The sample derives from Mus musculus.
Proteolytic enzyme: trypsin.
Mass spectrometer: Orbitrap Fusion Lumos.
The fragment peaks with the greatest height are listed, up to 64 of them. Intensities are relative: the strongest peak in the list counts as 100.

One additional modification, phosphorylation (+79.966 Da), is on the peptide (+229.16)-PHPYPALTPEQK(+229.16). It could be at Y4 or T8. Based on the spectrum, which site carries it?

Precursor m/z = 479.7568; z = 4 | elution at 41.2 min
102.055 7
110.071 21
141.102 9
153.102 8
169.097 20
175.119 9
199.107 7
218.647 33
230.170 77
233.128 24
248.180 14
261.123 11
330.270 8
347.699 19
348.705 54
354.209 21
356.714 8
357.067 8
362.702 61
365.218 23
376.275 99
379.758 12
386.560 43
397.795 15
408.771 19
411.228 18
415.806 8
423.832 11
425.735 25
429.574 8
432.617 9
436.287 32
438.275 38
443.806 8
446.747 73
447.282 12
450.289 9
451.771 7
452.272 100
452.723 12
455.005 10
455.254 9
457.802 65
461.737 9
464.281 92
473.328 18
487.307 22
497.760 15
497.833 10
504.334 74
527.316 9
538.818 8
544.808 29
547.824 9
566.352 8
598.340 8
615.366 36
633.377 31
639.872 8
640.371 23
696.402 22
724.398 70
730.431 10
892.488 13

The ions b4++ at 362.702, b6++ at 446.747 and b4+ at 724.398 fit T8 and not Y4. The site of modification is T8; the peptide is (+229.16)-PHPYPALT(+79.97)PEQK(+229.16).

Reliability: high
Explained peaks: 102.055 = imm(E), 110.071 = imm(H), 141.102 = PA-CO internal, 169.097 = PA internal, 230.170 = intact tag, 233.128 = PY-CO internal, 261.123 = PY internal, 356.714 = y4-H2O++, 362.702 = b4++, 376.275 = y1+, 411.228 = b5++, 436.287 = a2+, 446.747 = b6++, 464.281 = b2+, 487.307 = y2-NH3+, 504.334 = y2+, 544.808 = b8-H3PO4++, 547.824 = y8-H3PO4++, 615.366 = y3-H2O+, 633.377 = y3+, 696.402 = a4+, 724.398 = b4+, 730.431 = y4+, 892.488 = b6+